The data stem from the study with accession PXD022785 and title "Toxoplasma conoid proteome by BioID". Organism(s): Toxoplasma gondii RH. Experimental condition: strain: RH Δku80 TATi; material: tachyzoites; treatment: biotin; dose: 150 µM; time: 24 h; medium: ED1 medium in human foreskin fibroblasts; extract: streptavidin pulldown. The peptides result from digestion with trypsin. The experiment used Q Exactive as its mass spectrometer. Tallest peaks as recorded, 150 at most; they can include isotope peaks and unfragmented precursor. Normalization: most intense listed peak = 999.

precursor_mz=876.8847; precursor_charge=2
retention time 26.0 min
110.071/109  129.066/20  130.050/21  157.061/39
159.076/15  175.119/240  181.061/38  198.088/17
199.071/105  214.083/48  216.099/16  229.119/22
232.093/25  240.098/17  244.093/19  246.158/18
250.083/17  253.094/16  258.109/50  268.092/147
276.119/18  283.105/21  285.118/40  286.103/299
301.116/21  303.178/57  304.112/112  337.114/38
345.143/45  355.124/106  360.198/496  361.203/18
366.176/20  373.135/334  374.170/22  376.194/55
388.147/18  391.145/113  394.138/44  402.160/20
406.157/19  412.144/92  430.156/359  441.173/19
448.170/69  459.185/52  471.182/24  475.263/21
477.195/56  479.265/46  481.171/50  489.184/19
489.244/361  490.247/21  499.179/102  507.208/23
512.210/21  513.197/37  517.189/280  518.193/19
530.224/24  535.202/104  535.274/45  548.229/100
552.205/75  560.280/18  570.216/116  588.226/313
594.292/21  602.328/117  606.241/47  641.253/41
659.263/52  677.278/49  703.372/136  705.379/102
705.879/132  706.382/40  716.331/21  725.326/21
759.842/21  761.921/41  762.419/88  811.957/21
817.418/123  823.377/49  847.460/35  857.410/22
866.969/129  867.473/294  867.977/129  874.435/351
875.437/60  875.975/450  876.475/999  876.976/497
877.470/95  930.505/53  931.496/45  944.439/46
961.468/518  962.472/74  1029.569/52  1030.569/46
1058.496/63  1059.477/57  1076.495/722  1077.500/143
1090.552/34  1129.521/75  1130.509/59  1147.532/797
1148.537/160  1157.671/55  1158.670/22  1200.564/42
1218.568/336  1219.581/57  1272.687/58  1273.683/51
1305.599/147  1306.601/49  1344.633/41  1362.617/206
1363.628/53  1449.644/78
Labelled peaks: 130.050 is b1, 159.076 is SA internal, 175.119 is y1, 198.088 is NT-H2O internal, 199.071 is b2-H2O, 214.083 is SSG-H2O internal, 216.099 is NT internal, 232.093 is SSG internal, 258.109 is AAD internal, 276.119 is a3, 286.103 is b3-H2O, 303.178 is y2, 304.112 is b3, 360.198 is y3, 361.203 is y3 isotope, 373.135 is b4-H2O, 391.145 is b4, 430.156 is b5-H2O, 448.170 is b5, 489.244 is y4, 490.247 is y4 isotope, 507.208 is a6, 517.189 is b6-H2O, 518.193 is b6-H2O isotope, 535.202 is b6, 588.226 is b7-H2O, 602.328 is y5, 606.241 is b7, 659.263 is b8-H2O, 677.278 is b8, 703.372 is y6, 716.331 is y15-H2O++, 725.326 is y15++, 759.842 is y16-H2O++, 817.418 is y7, 857.410 is y8-NH3, 874.435 is y8, 875.437 is y8 isotope, 944.439 is y9-NH3, 961.468 is y9, 962.472 is y9 isotope, 1058.496 is y10-H2O, 1059.477 is y10-NH3, 1076.495 is y10, 1077.500 is y10 isotope, 1129.521 is y11-H2O, 1130.509 is y11-NH3, 1147.532 is y11, 1148.537 is y11 isotope, 1200.564 is y12-H2O, 1218.568 is y12, 1219.581 is y12 isotope, 1305.599 is y13, 1306.601 is y13 isotope, 1344.633 is y14-H2O, 1362.617 is y14, 1363.628 is y14 isotope, 1449.644 is y15
Best hit: (+42.01)-SSSSGSAADSGNTLEGQR
Match confidence: secure, 99%
Mods: acetylation on the N-terminus | Elemental formula: C66H109N23O33 | Theoretical neutral mass: 1751.7558 Da | Mass error: -0.6 ppm | Matched intensity: 60% | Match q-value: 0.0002 | From protein: Heat shock protein 28 (BN1205_033900, B9PSE4) | Residues whose order the peaks leave open: none